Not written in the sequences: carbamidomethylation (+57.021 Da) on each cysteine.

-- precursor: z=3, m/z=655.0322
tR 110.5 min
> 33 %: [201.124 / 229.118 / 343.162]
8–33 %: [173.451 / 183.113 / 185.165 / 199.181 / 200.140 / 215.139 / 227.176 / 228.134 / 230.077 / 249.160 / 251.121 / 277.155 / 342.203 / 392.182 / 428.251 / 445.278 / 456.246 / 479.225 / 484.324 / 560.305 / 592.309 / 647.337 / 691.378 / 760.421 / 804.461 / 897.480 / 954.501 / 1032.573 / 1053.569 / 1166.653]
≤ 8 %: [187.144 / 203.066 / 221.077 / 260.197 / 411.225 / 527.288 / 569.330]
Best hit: DLIIDNIIVGHISN[Deamidated]GQIK, 99%
Chemical formula: C87H147N23O28
Calculated monoisotopic mass: 1962.0786 Da
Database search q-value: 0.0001
Source protein: Multifunctional fusion protein (msrB, D5RDT2)
Labelled peaks:
y2 260.20
y4 445.28
y5 560.31
y6 647.34
y7 760.42
y8 897.48
y9 954.50
y10 1053.57
y10^2+ 527.29
y11 1166.65
b2 229.12
b3 342.20
y4-NH3 428.25
a2 201.12
internal LI-CO 199.18
internal NI-CO 200.14
internal SN[Deamidated] 203.07
internal LI 227.18
internal NI 228.13
internal DN 230.08
internal IDN 343.16
internal IIDN 456.25

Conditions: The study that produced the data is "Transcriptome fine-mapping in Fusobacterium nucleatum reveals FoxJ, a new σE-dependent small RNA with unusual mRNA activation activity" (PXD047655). The sample originates from Fusobacterium nucleatum subsp. nucleatum ATCC 23726. Experimental condition: strain: ATCC 23726; material: cells; genome: NZ_CP028109.1. Proteins were digested with trypsin. The instrument was Orbitrap Fusion, and the fragmentation method was HCD.